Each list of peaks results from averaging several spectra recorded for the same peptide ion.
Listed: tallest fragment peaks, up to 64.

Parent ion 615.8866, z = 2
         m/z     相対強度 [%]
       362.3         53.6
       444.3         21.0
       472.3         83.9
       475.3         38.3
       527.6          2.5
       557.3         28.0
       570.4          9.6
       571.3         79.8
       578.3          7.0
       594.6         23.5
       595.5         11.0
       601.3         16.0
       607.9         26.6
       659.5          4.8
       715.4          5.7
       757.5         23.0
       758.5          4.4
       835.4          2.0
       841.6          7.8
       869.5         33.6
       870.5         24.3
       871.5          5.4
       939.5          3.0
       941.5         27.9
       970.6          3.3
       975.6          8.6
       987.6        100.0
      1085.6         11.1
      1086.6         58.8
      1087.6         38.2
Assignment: [iTRAQ4plex]-VVEVNALAK[iTRAQ4plex]
Match confidence: 0.99
Could also be: none close
Modified residues: an iTRAQ 4-plex tag on the N-terminus and an iTRAQ 4-plex tag on K9; Molecular formula: C50[13C]6H99N13[15N]2O15; Matched intensity: 59%; Bond coverage: 5 of 8
Fragment ions: 362.3 y2; 444.3 a3; 472.3 b3; 475.3 y3; 571.3 b4; 607.9 p-NH3++; 841.6 a7; 869.5 b7; 970.6 y8-NH3; 987.6 y8

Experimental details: The biological source of the sample is Arabidopsis thaliana. Fragmentation was done with CID. MS2 resolution: low (0.5 m/z tolerance).